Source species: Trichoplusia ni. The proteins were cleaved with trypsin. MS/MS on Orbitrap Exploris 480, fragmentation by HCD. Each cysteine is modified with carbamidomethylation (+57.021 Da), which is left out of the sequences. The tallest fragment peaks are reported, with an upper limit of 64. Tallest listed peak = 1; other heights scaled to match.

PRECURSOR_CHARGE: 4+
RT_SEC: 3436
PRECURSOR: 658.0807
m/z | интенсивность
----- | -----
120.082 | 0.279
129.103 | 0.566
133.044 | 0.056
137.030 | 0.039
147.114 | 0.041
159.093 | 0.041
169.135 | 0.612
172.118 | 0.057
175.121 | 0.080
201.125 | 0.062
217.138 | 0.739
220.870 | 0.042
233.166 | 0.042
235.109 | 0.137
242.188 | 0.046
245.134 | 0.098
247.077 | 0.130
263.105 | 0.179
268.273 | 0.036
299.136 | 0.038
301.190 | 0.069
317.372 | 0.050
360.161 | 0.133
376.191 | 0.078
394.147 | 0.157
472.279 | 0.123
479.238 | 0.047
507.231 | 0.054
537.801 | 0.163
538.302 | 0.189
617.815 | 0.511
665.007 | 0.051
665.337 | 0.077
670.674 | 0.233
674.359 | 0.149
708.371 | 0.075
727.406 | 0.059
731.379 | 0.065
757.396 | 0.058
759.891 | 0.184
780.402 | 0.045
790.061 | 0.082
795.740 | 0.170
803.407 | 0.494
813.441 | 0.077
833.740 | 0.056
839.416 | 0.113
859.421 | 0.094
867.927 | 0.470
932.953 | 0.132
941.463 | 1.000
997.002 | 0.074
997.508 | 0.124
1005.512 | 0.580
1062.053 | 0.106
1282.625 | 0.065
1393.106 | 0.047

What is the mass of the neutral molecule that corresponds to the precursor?
Mass (neutral) 2628.294 Da, computed as (m/z − 1.00728) × 4.

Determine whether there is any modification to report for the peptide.
No, none to report.

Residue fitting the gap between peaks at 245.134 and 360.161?
Here the gap is 115.027, a match for aspartate (D) with its residue mass of 115.027.

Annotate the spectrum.
immonium F = 120.082 | immonium C(cam) = 133.044 | y(1) = 175.121 | a(2) = 217.138 | int. DF-CO = 235.109 | int. IK = 242.188 | b(2) = 245.134 | int. MD = 247.077 | int. DF = 263.105 | b(3) = 360.161 | int. DFI = 376.191 | int. MDF = 394.147 | y(9)^2 = 472.279 | a(4) = 479.238 | b(4) = 507.231 | y(10)^2 = 537.801 | y(10)^2 M+1 = 538.302 | y(11)^2 = 617.815 | y(18)^3 = 670.674 | y(12)^2 = 674.359 | y(19)^3 = 708.371 | y(13)^2 = 731.379 | y(20)^3 = 757.396 | y(14)^2 = 759.891 | y(21)^3 = 795.740 | y(15)^2 = 803.407 | y(8)-NH3 = 813.441 | y(22)^3 = 839.416 | y(16)-NH3^2 = 859.421 | y(16)^2 = 867.927 | y(17)-NH3^2 = 932.953 | y(17)^2 = 941.463 | y(18)-NH3^2 = 997.002 | y(18)-NH3^2 M+1 = 997.508 | y(18)^2 = 1005.512 | y(19)^2 = 1062.053 | b(11) = 1282.625

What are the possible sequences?
#1 IMDFIKFESGNLCMITGGRNLGR (0.99)

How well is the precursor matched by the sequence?
The calculated m/z is 658.0816, so the error is -1.4 ppm.

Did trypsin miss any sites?
Number missed: 2, directly after K6 and R19.